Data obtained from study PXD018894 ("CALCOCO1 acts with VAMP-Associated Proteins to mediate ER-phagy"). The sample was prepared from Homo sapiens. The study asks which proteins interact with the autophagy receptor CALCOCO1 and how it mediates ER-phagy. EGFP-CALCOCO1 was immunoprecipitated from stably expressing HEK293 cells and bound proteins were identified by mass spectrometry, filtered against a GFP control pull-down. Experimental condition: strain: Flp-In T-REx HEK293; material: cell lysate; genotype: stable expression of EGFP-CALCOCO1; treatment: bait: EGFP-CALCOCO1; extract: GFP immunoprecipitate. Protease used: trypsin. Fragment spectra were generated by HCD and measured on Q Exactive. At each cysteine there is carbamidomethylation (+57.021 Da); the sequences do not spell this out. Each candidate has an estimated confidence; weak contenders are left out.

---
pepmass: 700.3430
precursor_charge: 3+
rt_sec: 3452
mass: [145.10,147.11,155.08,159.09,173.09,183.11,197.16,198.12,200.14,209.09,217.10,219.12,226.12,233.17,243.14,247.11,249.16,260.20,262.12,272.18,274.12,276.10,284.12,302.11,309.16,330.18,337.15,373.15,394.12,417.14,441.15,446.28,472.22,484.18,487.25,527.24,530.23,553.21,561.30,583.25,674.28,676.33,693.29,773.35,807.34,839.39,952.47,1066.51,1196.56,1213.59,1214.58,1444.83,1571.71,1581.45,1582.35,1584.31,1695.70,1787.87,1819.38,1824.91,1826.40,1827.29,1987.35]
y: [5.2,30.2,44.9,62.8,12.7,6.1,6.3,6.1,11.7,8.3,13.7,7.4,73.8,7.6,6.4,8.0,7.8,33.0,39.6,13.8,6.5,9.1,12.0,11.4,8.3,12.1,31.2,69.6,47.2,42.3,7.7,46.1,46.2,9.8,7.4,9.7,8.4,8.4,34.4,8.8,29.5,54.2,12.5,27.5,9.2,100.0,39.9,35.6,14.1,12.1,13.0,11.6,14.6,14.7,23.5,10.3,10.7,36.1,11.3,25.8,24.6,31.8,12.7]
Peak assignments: 147.11 (y1+), 260.20 (y2+), 446.28 (y3+), 561.30 (y4+), 676.33 (y5+), 839.39 (y6+), 952.47 (y7+), 1066.51 (y8+), 1213.59 (y9+), 173.09 (b2+), 527.24 (b5+), 674.28 (b6+), 773.35 (b7+), 1196.56 (y9-NH3+), 155.08 (b2-H2O+), 284.12 (b3-H2O+), 145.10 (a2+), 198.12 (int(PQ-CO)), 219.12 (int(M(ox)V-CO)), 226.12 (int(PQ)), 247.11 (int(M(ox)V)), 262.12 (int(FN)), 274.12 (int(DW-CO)), 276.10 (int(QM(ox))), 302.11 (int(DW)), 373.15 (int(PQM(ox))), 394.12 (int(YDD)), 417.14 (int(DDW)), 472.22 (int(PQM(ox)V)), 159.09 (W immonium)
Proposed peptides:
1. ATEPQM(ox)VLFNLYDDWLK 0.99
Mods: oxidation on M6
Theoretical neutral mass: 2098.0081 Da
Bond coverage: 13 of 16
Protein: Pre-mRNA-processing-splicing factor 8 (PRPF8, Q6P2Q9)
Protein positions: 1909-1925
Order not fixed by the main ion series: A1-T2, E3-Q5